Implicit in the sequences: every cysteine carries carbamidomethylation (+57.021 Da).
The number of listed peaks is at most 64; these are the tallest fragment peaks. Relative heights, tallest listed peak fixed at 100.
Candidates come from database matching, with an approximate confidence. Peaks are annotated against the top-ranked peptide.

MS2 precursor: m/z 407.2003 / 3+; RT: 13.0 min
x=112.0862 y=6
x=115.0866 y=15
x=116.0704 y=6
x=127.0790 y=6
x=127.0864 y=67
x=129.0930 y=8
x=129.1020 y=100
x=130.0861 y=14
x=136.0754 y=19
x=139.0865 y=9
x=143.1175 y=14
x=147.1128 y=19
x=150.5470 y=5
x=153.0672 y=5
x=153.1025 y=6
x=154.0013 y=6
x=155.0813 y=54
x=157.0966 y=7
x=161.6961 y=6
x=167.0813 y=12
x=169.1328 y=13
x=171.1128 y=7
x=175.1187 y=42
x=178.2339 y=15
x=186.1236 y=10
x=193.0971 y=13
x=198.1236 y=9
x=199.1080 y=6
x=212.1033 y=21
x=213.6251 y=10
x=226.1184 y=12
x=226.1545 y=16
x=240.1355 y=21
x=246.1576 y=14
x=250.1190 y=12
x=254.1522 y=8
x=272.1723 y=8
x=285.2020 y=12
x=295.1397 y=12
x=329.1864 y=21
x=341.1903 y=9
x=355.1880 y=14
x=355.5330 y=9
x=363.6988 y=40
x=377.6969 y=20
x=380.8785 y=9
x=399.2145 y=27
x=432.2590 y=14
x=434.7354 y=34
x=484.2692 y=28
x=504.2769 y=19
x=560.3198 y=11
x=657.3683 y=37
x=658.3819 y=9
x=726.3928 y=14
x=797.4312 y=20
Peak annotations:
m/z 175.1187: y1 +R
m/z 432.2590: y3 +KE
m/z 560.3198: y4 +Q
m/z 657.3683: y5 +P
m/z 329.1864: y5(2+)
m/z 155.0813: b2 +GP
m/z 254.1522: b3 +V
m/z 726.3928: y6-H3PO4
m/z 363.6988: y6-H3PO4(2+)
m/z 797.4312: y7-H3PO4
m/z 399.2145: y7-H3PO4(2+)
m/z 434.7354: y8-H3PO4(2+)
m/z 484.2692: y9-H3PO4(2+)
m/z 127.0864: a2
m/z 226.1545: a3
m/z 143.1175: int VA-CO
m/z 171.1128: int VA
m/z 198.1236: int PQ-CO
m/z 226.1184: int PQ
m/z 112.0862: imm. R-NH3
Rank 1: GPVAAS[+79.9663]PQKER
Reliability: very strong
Modifications: phosphorylation on S6 | Chemical formula: C48H83N16O19P | Calculated mass: 1218.5758 Da | Mass error: +2.7 ppm | Bonds covered: 6 of 10 | From protein: A-kinase anchor protein 5 (Akap5, D3YVF0) | Position in protein: 17-27 | Protein's organism: Mus musculus | Precursor neutral mass: 1218.579 Da | Order taken from the database: G1-P2, A4-S6, K9-E10

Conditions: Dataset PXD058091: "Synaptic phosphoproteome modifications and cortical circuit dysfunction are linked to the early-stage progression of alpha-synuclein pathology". Sample organism: Mus musculus. Recorded for this sample: strain: C57; material: sensorimotor cortex homogenate; treatment: monomeric alpha-synuclein (control); time: 3 months post-injection; extract: phosphopeptide enrichment (PolyMAC). Digestion enzyme: trypsin. Mass spectrometer Orbitrap Fusion Lumos, fragmentation HCD.